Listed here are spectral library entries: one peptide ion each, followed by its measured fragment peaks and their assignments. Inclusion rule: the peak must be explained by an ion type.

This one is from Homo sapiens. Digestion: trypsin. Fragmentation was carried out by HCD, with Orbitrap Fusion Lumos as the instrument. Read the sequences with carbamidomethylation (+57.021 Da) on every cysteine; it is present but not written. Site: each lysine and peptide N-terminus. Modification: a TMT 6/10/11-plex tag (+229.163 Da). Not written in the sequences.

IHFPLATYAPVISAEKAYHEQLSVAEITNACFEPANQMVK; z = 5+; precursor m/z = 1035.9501
```text
120.0804;2528 (immonium F)
133.0427;712 (immonium C(cam))
136.0757;789 (immonium Y)
169.0981;1234 (internal AP)
283.1386;1366 (internal PAN)
343.2559;946 (b1)
376.2758;5518 (y1)
454.7790;1526 (b6^2)
475.3444;5581 (y2)
480.3171;2027 (b2)
496.2996;4326 (b7-18^2)
500.2823;1296 (y7-17^2)
505.3039;1609 (b7^2)
508.7915;4727 (y7^2)
577.8301;2063 (b8-18^2)
586.8354;1419 (b8^2)
606.3841;5165 (y3)
622.3635;1285 (b9^2)
627.3824;4569 (b3)
734.4338;1896 (y4)
848.4872;2179 (y5)
919.5191;1247 (y6)
942.5157;2427 (b21^3)
980.2102;1607 (b22^3)
1009.2213;1777 (b23^3)
1016.5715;10000 (y7)
1042.2480;1721 (b24^3)
1108.9344;4026 (b26^3)
1243.7026;1592 (b9)
```
Certainty: 0.99

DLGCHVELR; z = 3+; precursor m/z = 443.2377
```text
110.0712;10000 (immonium H)
133.0430;1268 (immonium C(cam))
158.0924;1191 (y1-17)
175.1190;3350 (y1)
201.1234;495 (internal VE-28)
209.1396;860 (internal HV-28)
229.1183;781 (internal VE)
230.1703;1792 (tag ion)
237.1344;688 (internal HV)
270.1025;190 (internal CH-28)
271.1766;1184 (y2-17)
288.2033;5923 (y2)
298.0970;315 (internal CH)
327.1906;1914 (y5^2)
345.1978;4309 (b1)
399.2351;666 (y3-18)
400.2222;281 (y3-17)
406.7007;1364 (b5^2)
417.2462;4185 (y3)
430.2864;1008 (a2)
435.7168;469 (y7^2)
456.2362;201 (b6^2)
458.2817;2712 (b2)
487.3080;349 (a3)
492.2614;260 (y8^2)
499.2867;293 (y4-17)
515.3027;5688 (b3)
516.3136;7095 (y4)
520.7555;485 (b7^2)
647.3377;5698 (a4)
653.3724;2407 (y5)
675.3327;6489 (b4)
784.3942;299 (a5)
812.3910;408 (b5)
813.3959;444 (y6)
870.4243;760 (y7)
```
Certainty: 0.99

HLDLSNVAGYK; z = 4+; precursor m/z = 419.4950
```text
110.0711;988 (immonium H)
136.0755;4807 (immonium Y)
183.1127;257 (internal LS-18)
184.0722;232 (internal SN-18)
201.1227;494 (internal LS)
202.0820;343 (internal SN)
230.1700;5195 (tag ion)
240.6602;267 (b2^2)
270.1723;347 (y2^2)
298.1737;8740 (b3^2)
339.2346;355 (a1)
354.7159;3020 (b4^2)
367.2296;2871 (b1)
376.2758;8735 (y1)
389.2269;5542 (b5-18^2)
398.2320;2424 (b5^2)
446.2477;2644 (b6-18^2)
455.2536;2104 (b6^2)
480.3123;1477 (b2)
504.7862;690 (b7^2)
539.3382;2017 (y2)
595.3395;8374 (b3)
596.3579;10000 (y3)
667.3969;967 (y4)
680.4275;254 (a4)
708.4224;1696 (b4)
777.4431;3171 (b5-18)
795.4545;1818 (b5)
881.5006;376 (a6)
891.4869;425 (b6-18)
909.4955;3245 (b6)
```
Certainty: 0.99